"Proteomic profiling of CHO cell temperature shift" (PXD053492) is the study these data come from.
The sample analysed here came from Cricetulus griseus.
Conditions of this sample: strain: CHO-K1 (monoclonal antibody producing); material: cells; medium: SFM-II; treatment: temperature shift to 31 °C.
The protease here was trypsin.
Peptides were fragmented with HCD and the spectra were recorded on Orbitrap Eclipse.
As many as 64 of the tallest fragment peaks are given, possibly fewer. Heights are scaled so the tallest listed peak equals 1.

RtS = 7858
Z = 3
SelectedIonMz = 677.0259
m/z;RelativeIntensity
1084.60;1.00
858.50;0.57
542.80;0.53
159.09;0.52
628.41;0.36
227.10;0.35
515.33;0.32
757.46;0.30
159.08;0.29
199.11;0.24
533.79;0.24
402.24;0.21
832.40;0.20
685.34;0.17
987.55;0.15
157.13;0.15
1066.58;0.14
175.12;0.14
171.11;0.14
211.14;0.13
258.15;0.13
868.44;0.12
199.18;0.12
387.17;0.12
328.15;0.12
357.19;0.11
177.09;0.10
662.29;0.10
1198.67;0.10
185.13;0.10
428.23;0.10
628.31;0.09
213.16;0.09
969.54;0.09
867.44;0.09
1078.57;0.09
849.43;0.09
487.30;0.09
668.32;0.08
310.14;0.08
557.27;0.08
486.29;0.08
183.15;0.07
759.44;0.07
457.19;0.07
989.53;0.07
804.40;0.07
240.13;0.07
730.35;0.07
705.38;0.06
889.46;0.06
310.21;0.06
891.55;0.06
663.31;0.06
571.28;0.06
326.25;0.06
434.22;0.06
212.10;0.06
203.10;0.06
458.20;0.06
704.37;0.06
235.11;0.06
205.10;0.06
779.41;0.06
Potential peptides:
- AVWAEAGFLPETELLNLR [near certain, 99%]
Mods: none
Formula: C94H145N23O27
Monoisotopic mass: 2028.0680 Da
Precursor mass error: -6.0 ppm
Share of listed intensity explained: 68%
Backbone bonds with an ion: 14 of 17
Protein match: Transketolase (Tkt, G3GUU5)
Protein's organism: Cricetulus griseus
Neutral mass: 2028.056 Da
Specificity: one end was not made by the enzyme
Annotated peaks: y1 at 175.12, y3 at 402.24, y4 at 515.33, y5 at 628.41, y6 at 757.46, y7 at 858.50, y8 at 987.55, y9 at 1084.60, y9²⁺ at 542.80, b2 at 171.11, b3 at 357.19, b4 at 428.23, b5 at 557.27, b6 at 628.31, b8 at 832.40, y8-H2O at 969.54, y9-H2O at 1066.58, y9-H2O²⁺ at 533.79, int LP-CO at 183.15, int PE-CO at 199.11, int GF at 205.10, int LP at 211.14, int PE at 227.10, int PET-H2O at 310.14, int PET at 328.15, int WAE at 387.17, int PETE at 457.19, int WAEA at 458.20, imm(W) at 159.09